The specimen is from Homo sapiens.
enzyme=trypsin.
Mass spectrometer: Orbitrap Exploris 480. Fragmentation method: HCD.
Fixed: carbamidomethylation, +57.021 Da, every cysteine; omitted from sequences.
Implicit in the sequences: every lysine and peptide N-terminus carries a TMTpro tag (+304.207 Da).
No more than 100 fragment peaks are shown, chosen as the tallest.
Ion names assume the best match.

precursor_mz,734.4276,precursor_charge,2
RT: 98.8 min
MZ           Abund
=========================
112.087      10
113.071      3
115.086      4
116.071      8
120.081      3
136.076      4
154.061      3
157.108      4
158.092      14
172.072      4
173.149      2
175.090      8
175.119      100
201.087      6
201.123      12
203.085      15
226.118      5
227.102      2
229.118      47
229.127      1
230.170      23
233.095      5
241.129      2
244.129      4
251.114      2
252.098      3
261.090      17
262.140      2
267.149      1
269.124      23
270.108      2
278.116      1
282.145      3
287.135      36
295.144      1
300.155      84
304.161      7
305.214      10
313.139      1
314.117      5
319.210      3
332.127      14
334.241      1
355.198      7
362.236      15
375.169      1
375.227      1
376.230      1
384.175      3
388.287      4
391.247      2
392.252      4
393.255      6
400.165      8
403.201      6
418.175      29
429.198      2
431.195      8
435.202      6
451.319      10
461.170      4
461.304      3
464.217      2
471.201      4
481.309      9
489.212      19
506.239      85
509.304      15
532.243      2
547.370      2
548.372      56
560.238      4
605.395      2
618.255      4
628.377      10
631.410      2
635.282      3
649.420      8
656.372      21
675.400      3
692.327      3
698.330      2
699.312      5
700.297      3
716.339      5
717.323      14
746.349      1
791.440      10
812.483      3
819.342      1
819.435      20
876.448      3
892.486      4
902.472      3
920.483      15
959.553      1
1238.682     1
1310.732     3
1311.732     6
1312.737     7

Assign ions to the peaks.
ion	m/z
y1	451.32
y2	548.37
y3	649.42
y4	812.48
y5	959.55
b1	362.24
b2	509.30
b3	656.37
b4	819.44
b5	920.48
y3-H2O	631.41
b5-H2O	902.47
a1	334.24
a2	481.31
a3	628.38
a4	791.44
a5	892.49
imm(F)	120.08
imm(Y)	136.08
intact tag	305.21

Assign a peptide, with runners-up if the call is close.
GFFYTPK
Confidence in the match: secure

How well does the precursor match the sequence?
The computed m/z is 734.4282; the error is therefore -0.8 ppm.

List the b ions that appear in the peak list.
b1, b2, b3, b4 and b5.

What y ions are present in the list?
y1, y2, y3, y4 and y5.